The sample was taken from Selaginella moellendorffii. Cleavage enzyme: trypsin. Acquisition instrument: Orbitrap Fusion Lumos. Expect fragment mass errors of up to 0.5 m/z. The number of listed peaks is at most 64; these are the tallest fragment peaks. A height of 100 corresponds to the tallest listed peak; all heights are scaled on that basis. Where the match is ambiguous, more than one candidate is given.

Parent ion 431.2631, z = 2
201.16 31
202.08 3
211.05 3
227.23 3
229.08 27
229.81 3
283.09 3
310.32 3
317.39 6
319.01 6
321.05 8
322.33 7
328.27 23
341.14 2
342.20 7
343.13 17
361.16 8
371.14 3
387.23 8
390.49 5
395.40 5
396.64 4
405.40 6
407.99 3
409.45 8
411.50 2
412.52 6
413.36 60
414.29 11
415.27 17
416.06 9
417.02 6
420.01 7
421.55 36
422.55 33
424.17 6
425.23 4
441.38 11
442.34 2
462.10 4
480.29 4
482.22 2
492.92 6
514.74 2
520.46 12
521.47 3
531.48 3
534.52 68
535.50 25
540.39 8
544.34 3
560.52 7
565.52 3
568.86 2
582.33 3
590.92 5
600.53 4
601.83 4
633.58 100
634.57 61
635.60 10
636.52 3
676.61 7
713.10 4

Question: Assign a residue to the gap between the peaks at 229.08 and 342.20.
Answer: For a gap of 113.12, the match is leucine or isoleucine (L/I), with residue mass 113.08.

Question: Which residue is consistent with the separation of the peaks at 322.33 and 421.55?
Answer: Gap of 99.22 observed, consistent with residue mass 99.07 for valine (V).

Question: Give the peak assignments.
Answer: 322.33 = y2 +FR; 421.55 = y3 +V; 520.46 = y4 +V; 633.58 = y5 +I; 229.08 = b2 +DI; 342.20 = b3 +I; 441.38 = b4 +V; 540.39 = b5 +V; 201.16 = a2; 442.34 = b4 13C; 521.47 = y4 13C

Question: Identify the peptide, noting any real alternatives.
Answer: DIIVVFR
Confidence: fairly high

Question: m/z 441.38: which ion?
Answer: m/z 441.38, ion b4, the first 4 residues (DIIV), charge 1+.

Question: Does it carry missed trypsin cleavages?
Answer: Zero.

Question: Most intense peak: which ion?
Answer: The m/z 633.58 peak is y5, meaning the last 5 residues (IVVFR), charge 1+.

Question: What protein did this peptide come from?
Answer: Phospholipase A1 (SELMODRAFT_113737, D8SCT0), residues 126 to 132.